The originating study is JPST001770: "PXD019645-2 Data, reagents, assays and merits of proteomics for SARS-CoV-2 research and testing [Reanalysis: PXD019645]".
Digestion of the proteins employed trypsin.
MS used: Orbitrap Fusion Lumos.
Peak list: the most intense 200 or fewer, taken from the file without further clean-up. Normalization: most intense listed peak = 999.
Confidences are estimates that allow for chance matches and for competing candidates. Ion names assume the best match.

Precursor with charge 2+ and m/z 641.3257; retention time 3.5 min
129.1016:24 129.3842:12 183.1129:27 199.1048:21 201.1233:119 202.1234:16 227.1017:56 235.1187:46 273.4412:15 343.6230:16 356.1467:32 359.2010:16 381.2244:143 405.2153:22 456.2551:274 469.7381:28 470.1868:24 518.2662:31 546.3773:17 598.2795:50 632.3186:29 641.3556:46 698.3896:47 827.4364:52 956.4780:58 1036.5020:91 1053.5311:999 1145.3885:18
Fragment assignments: 359.2010 y(3)+ | 456.2551 y(4)+ | 698.3896 y(6)+ | 827.4364 y(7)+ | 956.4780 y(8)+ | 1053.5311 y(9)+ | 405.2153 y(7)-H2O++ | 469.7381 y(8)-H2O++ | 1036.5020 y(9)-NH3+ | 518.2662 y(9)-H2O++ | 201.1233 a(2)+ | 632.3186 precursor-H2O++ | 227.1017 int PE | 356.1467 int PEE | 470.1868 int PEEN | 598.2795 int PEENK
Interpretation: EVPEENKPPSR
Reliability: confident, 99%
Calculated mass: 1280.6361 Da; Precursor error: +0.6 ppm; Bond coverage: 6 of 10; Observed mass: 1280.637 Da